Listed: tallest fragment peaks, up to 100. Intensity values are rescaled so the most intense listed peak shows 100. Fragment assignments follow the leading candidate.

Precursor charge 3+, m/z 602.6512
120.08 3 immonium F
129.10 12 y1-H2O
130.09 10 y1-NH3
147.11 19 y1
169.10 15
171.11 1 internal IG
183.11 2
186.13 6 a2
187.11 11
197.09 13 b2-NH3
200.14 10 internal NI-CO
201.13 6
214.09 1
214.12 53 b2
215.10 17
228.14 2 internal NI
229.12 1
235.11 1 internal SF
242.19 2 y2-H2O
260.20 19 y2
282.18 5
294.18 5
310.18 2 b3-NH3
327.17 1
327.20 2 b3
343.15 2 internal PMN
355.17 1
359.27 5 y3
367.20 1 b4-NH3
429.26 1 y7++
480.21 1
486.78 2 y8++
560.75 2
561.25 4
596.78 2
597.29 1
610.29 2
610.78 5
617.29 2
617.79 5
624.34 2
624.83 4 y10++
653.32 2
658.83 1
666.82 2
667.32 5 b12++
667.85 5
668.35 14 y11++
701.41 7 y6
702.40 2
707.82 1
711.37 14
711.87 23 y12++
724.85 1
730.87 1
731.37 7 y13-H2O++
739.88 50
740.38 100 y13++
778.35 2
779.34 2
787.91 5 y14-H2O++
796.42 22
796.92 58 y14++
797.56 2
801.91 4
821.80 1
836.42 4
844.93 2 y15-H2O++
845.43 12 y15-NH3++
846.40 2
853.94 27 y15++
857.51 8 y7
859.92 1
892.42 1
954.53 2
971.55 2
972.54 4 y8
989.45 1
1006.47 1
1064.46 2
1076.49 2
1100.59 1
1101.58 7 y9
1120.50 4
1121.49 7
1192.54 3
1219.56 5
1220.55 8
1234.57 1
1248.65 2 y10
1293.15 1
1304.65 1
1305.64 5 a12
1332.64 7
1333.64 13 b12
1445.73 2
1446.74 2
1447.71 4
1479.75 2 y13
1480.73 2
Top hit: VNIGSSFEN[+0.9840]RPMNVLK - 0.99
Formula: C78H128N22O25S
Calculated monoisotopic mass: 1804.9142 Da
Precursor error: +9.7 ppm
From protein: Carboxypeptidase A2 (CPA2, P48052)
Protein positions: 147-162
Measured neutral mass: 1804.932 Da
Residues the ladder does not order: P11-M12

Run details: The sample was taken from Homo sapiens. Protein cleavage by trypsin. Fragmentation type: HCD.